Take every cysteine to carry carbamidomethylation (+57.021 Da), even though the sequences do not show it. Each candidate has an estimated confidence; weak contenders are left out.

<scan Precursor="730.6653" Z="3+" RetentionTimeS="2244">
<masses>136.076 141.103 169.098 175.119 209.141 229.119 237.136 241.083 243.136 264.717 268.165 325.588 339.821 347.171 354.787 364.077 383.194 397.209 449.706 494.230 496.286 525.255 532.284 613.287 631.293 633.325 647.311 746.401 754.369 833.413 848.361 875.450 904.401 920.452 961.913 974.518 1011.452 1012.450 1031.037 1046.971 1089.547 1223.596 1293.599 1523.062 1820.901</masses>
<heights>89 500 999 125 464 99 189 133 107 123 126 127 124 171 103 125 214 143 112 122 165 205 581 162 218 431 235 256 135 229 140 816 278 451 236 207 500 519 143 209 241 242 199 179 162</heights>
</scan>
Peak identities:
y1 +R	175.119
y3 +GD	347.171
y5 +GK	532.284
y6 +D	647.311
y8 +SV	833.413
y9 +S	920.452
y10²⁺ +E	525.255
y16²⁺	904.401
y17²⁺ +D	961.913
y18²⁺ +V	1011.452
y19²⁺ +A	1046.971
b2 +PA	169.098
b3 +V	268.165
b4 +D	383.194
b5 +L	496.286
b7 +EE	754.369
b9 +EE	1012.450
a2	141.103
int. DL	229.119
int. LE	243.136
Suggested sequence: PAVDLEEEEEESSVDGKGDR (near certain)
Chemical formula: C88H140N24O41 | Share of listed intensity explained: 54% | Bond coverage: 14 of 19 | From protein: Pleckstrin homology domain-containing family G member 5 (PLEKHG5, O94827) | Protein's organism: Homo sapiens | Stretches of unproven order: S13-V14, G16-K17, G18-D19

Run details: Species: Homo sapiens. Peptides were fragmented with HCD.